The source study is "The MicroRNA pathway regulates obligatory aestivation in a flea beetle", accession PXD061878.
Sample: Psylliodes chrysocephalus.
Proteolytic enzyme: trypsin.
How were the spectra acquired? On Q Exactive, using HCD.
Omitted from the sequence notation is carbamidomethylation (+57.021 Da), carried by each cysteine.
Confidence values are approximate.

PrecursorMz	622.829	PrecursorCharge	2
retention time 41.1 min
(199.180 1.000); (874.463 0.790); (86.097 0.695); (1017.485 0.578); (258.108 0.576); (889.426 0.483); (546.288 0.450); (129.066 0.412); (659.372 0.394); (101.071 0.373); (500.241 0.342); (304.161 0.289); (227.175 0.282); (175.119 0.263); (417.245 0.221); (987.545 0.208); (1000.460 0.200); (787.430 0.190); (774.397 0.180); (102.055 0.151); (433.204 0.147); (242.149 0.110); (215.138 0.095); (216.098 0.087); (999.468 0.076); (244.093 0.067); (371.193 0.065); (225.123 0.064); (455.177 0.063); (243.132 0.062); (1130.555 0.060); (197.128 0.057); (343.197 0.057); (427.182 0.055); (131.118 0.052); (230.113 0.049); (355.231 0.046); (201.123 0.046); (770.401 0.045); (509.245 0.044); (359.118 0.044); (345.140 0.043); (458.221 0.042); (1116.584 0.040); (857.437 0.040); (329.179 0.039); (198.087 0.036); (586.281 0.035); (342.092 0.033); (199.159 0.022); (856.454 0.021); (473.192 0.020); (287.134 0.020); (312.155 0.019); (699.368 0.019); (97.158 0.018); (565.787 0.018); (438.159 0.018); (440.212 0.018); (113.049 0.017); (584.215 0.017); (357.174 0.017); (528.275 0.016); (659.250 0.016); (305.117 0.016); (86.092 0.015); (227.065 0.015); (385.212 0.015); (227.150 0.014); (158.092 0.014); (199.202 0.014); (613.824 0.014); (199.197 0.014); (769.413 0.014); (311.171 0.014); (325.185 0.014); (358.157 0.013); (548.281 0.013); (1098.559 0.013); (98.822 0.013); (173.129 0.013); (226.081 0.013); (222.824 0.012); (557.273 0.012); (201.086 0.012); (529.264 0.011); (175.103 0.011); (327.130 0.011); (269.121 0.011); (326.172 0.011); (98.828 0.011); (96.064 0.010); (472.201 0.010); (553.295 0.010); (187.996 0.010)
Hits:
1. GAEISQILEER	secure
Mods: none | Theoretical neutral mass: 1243.6408 Da | Matched intensity: 71% | Bonds covered: 9 of 10 | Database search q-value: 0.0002 | Protein: ATP synthase subunit alpha (PSYICH_LOCUS15136, A0A9P0DC57) | Species: Psylliodes chrysocephalus | Order taken from the database: G1-A2
Fragment assignments: imm. L/I (86.097), a2 (101.071), imm. E (102.055), b2 (129.066), y1-NH3 (158.092), internal-IS-CO (173.129), y1 (175.119), internal-SQ-H2O (198.087), internal-IL-CO (199.180), internal-AE (201.086), internal-IS (201.123), internal-EI-CO (215.138), internal-SQ (216.098), internal-EI-H2O (225.123), internal-IL (227.175), a3 (230.113), internal-QI (242.149), internal-EI (243.132), b3 (258.108), y2-NH3 (287.134), y2 (304.161), internal-ISQ-H2O (311.171), internal-ISQ (329.179), a4 (343.197), internal-QIL (355.231), b4 (371.193), y6-H2O++ (385.212), y3 (433.204), b5-H2O (440.212), b5 (458.221), y4-H2O (528.275), y4-NH3 (529.264), y4 (546.288), b6 (586.281), p-H2O++ (613.824), y5 (659.372), b7 (699.368), y6-H2O (769.413), y6-NH3 (770.401), y6 (787.430), y7-H2O (856.454), y7-NH3 (857.437), y7 (874.463), y8 (987.545), y9 (1116.584)